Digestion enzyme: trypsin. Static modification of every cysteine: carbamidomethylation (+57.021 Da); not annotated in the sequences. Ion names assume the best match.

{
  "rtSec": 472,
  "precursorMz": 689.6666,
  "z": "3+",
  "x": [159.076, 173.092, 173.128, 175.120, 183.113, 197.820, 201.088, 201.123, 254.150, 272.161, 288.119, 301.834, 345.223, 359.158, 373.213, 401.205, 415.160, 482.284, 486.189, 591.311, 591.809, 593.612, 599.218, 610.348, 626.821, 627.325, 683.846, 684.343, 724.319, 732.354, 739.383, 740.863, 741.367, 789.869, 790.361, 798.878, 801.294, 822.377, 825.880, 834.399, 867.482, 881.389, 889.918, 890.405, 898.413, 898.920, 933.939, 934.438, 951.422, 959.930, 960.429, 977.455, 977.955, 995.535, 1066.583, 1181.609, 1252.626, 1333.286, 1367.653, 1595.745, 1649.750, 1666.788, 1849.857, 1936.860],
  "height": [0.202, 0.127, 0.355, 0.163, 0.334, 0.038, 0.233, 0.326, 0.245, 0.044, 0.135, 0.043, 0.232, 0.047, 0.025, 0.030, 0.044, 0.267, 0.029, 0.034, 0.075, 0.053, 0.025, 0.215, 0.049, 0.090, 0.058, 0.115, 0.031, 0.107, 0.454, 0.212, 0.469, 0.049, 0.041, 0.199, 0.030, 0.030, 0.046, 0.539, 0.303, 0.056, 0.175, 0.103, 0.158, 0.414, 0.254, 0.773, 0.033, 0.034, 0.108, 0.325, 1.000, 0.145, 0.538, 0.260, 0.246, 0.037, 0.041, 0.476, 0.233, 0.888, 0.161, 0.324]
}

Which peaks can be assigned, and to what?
{"internal-SA": 159.076, "internal-AE-CO": 173.092, "a2": 173.128, "y1": 175.120, "b2-H2O": 183.113, "internal-AE": 201.088, "b2": 201.123, "b3-H2O": 254.150, "b3": 272.161, "internal-SAE": 288.119, "y3": 345.223, "internal-SAEA": 359.158, "b4": 401.205, "internal-ADNN": 415.160, "y4": 482.284, "y10++": 591.311, "y5": 610.348, "y11++": 626.821, "y12++": 683.846, "y13-NH3++": 732.354, "y6": 739.383, "y13++": 740.863, "y14-NH3++": 789.869, "y7": 867.482, "b17-H2O++": 881.389, "y16-NH3++": 889.918, "b17++": 890.405, "y16++": 898.413, "y17++": 933.939, "y18++": 977.455, "y8": 995.535, "y9": 1066.583, "y10": 1181.609, "y11": 1252.626, "y14": 1595.745, "y15-NH3": 1649.750, "y15": 1666.788, "y17-NH3": 1849.857, "y18-NH3": 1936.860}

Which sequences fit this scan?
ISAEADNNADAQKEQHGIR [almost certain]

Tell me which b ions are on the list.
b2, b3, b4 and b17.

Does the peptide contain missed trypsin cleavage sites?
1 skipped, after K13.

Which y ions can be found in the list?
y1, y3, y4, y5, y6, y7, y8, y9, y10, y11, y12, y13, y14, y15, y16, y17 and y18.